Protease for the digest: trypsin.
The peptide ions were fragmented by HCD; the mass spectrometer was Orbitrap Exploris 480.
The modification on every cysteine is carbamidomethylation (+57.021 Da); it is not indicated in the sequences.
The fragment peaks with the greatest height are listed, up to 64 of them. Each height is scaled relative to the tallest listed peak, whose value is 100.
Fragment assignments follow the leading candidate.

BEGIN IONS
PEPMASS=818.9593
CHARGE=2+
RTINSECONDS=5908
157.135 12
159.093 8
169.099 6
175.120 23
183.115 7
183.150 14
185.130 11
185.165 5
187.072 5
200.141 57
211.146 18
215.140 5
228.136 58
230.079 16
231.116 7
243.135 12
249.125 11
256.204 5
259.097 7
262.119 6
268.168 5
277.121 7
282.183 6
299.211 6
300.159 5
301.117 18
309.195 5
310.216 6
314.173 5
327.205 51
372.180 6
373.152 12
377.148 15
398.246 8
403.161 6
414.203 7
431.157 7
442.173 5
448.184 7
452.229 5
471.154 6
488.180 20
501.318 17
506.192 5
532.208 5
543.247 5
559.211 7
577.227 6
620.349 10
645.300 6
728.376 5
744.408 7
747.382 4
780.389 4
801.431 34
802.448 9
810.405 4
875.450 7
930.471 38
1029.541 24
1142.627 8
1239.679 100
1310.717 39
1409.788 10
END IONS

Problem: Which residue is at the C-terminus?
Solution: Arginine (R).

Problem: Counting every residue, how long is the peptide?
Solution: The peptide is 16 residues long.

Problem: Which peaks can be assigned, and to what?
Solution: 175.120: y1, 501.318: y4, 744.408: y7, 801.431: y8, 930.471: y9, 1029.541: y10, 1142.627: y11, 1239.679: y12, 620.349: y12(2+), 1310.717: y13, 1409.788: y14, 228.136: b2, 327.205: b3, 398.246: b4, 309.195: b3-18, 200.141: a2, 299.211: a3, 169.099: AP internal, 183.150: PL-28 internal, 187.072: EG internal, 211.146: PL internal, 268.168: VAP internal, 282.183: APL internal, 300.159: ADI internal, 301.117: GGAD internal, 310.216: PLV internal, 414.203: ADIN internal

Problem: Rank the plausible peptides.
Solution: NLVAPLVEGGADINVR - 99%

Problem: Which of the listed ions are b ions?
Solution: b2, b3 and b4.

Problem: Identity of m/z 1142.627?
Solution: It is y11 at m/z 1142.627: the last 11 residues (LVEGGADINVR), charge 1+.

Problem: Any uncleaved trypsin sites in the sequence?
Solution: None.